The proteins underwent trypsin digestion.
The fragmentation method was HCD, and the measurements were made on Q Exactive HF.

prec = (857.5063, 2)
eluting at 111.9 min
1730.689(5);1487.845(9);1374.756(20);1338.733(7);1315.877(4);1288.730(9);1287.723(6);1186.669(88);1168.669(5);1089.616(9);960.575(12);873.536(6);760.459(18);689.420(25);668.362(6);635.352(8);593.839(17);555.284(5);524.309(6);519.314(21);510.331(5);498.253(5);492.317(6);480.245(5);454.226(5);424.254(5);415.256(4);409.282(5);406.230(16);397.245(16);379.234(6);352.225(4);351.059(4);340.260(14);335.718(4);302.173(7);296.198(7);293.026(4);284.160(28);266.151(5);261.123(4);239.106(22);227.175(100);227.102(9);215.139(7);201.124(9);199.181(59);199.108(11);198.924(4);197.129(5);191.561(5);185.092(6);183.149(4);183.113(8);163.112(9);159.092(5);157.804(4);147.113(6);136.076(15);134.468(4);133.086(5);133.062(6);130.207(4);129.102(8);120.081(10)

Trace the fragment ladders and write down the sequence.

With m/z 857.5063 and charge 2+, the precursor has a neutral mass of 1712.998 Da.

y fragments, read from the C-terminus, starting with one water and one proton (19.018):
y1 147.113: +128.095 = K
y 406.230: +259.117 = a gap, perhaps C(+57.02) + V, or K + M, or M + Q
y 519.314: +113.084 = L/I
y 689.420: +170.106 = a gap, perhaps A + V, or G + L/I
y 760.459: +71.039 = A
y 873.536: +113.077 = L/I
y 960.575: +87.039 = S
y 1089.616: +129.041 = E
y 1186.669: +97.053 = P
y 1287.723: +101.054 = T
y 1374.756: +87.033 = S
y 1487.845: +113.089 = L/I
Step from the final y ion to the whole peptide (MH+): 226.16 = maybe L/I + L/I

b ladder from the N-terminus, baseline proton = 1.007:
b2 227.175: +226.168 = maybe L/I + L/I
b3 340.260: +113.085 = L/I

Sequence with mass gaps: <gap 226.168>LSTPESLA<gap 170.106>L<gap 259.117>K. L stands for leucine or isoleucine, which have the same mass.

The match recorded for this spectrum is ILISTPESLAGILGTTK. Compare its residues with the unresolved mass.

226.168: IL, 226.168 by calculation
170.106: GI, 170.106 by calculation
259.117: GTT, 259.117 by calculation
The whole peptide comes to 1712.992 Da, against 1712.998 measured.

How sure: confident
Annotation: 129.10 -> y1-H2O, 147.11 -> y1, 183.11 -> internal IS-H2O, 199.11 -> internal TP, 199.18 -> a2, 201.12 -> internal IS, 227.10 -> internal PE, 227.18 -> b2, 284.16 -> internal IST-H2O, 302.17 -> internal IST, 340.26 -> b3, 406.23 -> y4, 409.28 -> b4-H2O, 415.26 -> internal LIST, 510.33 -> b5-H2O, 519.31 -> y5, 593.84 -> y12 2+, 635.35 -> y13-H2O 2+, 689.42 -> y7, 760.46 -> y8, 873.54 -> y9, 960.58 -> y10, 1089.62 -> y11, 1168.67 -> y12-H2O, 1186.67 -> y12, 1287.72 -> y13, 1288.73 -> y13 iso1, 1374.76 -> y14, 1487.85 -> y15